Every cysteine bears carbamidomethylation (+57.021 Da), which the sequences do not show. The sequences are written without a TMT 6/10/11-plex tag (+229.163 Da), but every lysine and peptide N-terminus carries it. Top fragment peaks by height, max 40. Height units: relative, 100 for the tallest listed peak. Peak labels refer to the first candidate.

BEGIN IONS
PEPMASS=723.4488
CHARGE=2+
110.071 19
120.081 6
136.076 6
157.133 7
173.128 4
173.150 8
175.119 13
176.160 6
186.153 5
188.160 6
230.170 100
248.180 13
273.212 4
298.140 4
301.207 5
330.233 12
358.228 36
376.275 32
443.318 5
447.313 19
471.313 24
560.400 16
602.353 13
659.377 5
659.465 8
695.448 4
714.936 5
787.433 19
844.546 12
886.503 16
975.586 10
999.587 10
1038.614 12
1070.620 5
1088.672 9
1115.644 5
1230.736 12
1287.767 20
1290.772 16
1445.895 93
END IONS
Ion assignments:
- 230.170: whole tag
- 330.233: y4++
- 358.228: b1
- 376.275: y1
- 443.318: a2
- 447.313: y2
- 471.313: b2
- 560.400: y3
- 602.353: b3
- 659.377: b4
- 659.465: y4
- 714.936: precursor-NH3++
- 787.433: b5
- 844.546: y6
- 886.503: b6
- 975.586: y7
- 999.587: b7
- 1070.620: b8
- 1088.672: y8
- 1445.895: precursor
Proposed peptides:
1. QLMGQVLAK	high
Molecular formula: C59[13C]8H118N14[15N]2O16S
Share of listed intensity explained: 72%
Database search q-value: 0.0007
Taxon: Homo sapiens
Neutral mass: 1444.883 Da

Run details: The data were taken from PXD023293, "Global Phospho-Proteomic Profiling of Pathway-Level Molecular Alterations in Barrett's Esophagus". The sample was sourced from Homo sapiens. Recorded for this sample: material: esophageal biopsy; multiplexed: Barrett's esophagus, paired adjacent normal and non-Barrett's control biopsies. Peptides were produced with trypsin as the protease. Acquisition instrument: Q Exactive HF-X. Charge deconvolution was applied to those fragments whose charge was readable.